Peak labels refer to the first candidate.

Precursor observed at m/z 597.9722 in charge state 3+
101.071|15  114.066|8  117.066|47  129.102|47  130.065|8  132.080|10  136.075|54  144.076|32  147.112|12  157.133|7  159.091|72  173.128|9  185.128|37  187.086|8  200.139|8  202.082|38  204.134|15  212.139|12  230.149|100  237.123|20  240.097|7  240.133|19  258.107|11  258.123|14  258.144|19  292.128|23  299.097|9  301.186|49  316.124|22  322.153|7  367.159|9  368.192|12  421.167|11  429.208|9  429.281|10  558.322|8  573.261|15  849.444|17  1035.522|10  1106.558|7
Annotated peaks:
147.112	y1 +K
204.134	y2 +G
301.186	y3 +P
429.281	y4 +K
558.322	y5 +E
849.444	y7 +YQ
1035.522	y8 +W
1106.558	y9 +A
258.144	b2 +[Carbamidomethyl]-SI
573.261	b5 +SNN
129.102	y1-18
240.133	b2-18
117.066	a1
230.149	a2
157.133	int(LA-28)
185.128	int(LA)
202.082	int(SN)
240.097	int(QE-18)
258.107	int(QE)
258.123	int(AW)
292.128	int(YQ)
316.124	int(SNN)
421.167	int(YQE)
429.208	int(ISNN)
101.071	imm. Q
136.075	imm. Y
159.091	imm. W
Likeliest peptide: [Carbamidomethyl]-SISNNLAWYQEKPGK (75%)
Precursor neutral mass: 1790.895 Da

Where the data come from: Organism: Rattus norvegicus. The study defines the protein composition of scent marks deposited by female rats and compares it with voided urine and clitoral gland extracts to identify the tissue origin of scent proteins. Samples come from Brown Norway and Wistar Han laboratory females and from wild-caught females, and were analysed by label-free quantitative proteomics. Conditions of this sample: method: nanoLC-MS/MS, data-dependent acquisition, label-free. Protease: trypsin.